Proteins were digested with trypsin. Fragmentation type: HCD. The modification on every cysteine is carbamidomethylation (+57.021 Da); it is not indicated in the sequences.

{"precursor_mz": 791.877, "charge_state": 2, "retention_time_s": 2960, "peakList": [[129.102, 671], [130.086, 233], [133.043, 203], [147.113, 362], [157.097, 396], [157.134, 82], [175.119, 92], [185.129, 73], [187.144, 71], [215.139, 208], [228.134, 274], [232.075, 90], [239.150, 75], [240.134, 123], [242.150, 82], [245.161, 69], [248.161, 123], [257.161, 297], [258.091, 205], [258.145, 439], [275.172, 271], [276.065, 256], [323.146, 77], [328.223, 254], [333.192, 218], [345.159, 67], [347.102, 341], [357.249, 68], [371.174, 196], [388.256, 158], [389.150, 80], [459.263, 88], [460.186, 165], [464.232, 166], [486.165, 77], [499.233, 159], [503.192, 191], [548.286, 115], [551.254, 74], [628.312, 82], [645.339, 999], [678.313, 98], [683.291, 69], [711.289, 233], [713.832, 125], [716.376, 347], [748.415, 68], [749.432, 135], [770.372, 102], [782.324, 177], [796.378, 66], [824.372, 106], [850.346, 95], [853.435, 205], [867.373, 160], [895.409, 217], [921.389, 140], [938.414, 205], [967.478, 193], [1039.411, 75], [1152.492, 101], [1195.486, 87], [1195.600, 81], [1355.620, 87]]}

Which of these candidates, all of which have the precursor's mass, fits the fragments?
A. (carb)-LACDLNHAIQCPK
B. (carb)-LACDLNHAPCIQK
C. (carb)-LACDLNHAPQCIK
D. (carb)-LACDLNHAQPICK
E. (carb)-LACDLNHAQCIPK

Option B.

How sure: 99%
Fragment matches: a1 at 129.102 | y1-NH3 at 130.086 | C(cam) immonium at 133.043 | y1 at 147.113 | b1 at 157.097 | b2 at 228.134 | AC internal at 232.075 | IQ internal at 242.150 | y2-H2O at 257.161 | PC internal at 258.091 | y2-NH3 at 258.145 | y2 at 275.172 | CD internal at 276.065 | NHA internal at 323.146 | ACD internal at 347.102 | PCI internal at 371.174 | y3 at 388.256 | CDL internal at 389.150 | ACDL internal at 460.186 | PCIQ internal at 499.233 | b4 at 503.192 | y4 at 548.286 | y5-NH3 at 628.312 | y5 at 645.339 | y11^2 at 678.313 | y12^2 at 713.832 | y6 at 716.376 | b7-NH3 at 850.346 | y7 at 853.435 | b7 at 867.373 | b8-NH3 at 921.389 | b8 at 938.414 | y8 at 967.478 | y10 at 1195.600 | y11 at 1355.620